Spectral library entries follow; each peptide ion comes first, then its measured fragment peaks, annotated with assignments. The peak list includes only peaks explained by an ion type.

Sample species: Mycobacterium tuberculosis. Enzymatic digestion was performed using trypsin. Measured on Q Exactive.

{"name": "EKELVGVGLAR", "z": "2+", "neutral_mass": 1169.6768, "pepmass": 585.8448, "ms2": [[158.092,18.4,"y1-NH3"],[175.119,91.4,"y1"],[229.130,11.1,"y2-NH3"],[240.135,33.2,"b2-H2O"],[246.154,13.0,"y2"],[258.143,13.0,"b2"],[369.177,22.7,"b3-H2O"],[387.188,19.4,"b3"],[416.261,24.8,"y4"],[572.352,100.0,"y6"],[671.419,54.2,"y7"],[784.503,43.8,"y8"],[913.551,45.5,"y9"]]}
Confidence: very high, 99%

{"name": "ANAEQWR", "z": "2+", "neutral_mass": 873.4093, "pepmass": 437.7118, "ms2": [[102.055,26.6,"imm E"],[158.092,37.2,"a2"],[169.062,28.9,"b2-NH3"],[175.118,100.0,"y1"],[186.087,61.3,"b2"],[489.261,60.5,"y3"],[618.293,30.8,"y4"],[689.343,64.3,"y5"]]}
Confidence: very high, 99%

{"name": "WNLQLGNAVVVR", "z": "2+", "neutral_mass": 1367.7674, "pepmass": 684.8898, "ms2": [[101.071,9.6,"imm Q"],[159.091,67.5,"imm W"],[175.119,100.0,"y1"],[257.161,12.6,"y2-NH3"],[274.189,13.9,"y2"],[284.101,41.2,"b2-NH3"],[301.127,40.7,"b2"],[397.193,13.2,"b3-NH3"],[414.208,30.6,"b3"],[657.390,11.6,"y6"],[714.418,67.4,"y7"],[827.511,65.6,"y8"],[938.537,16.2,"y9-NH3"],[955.557,34.4,"y9"],[1068.648,29.6,"y10"],[1182.681,16.8,"y11"]]}
Confidence: very high, 99%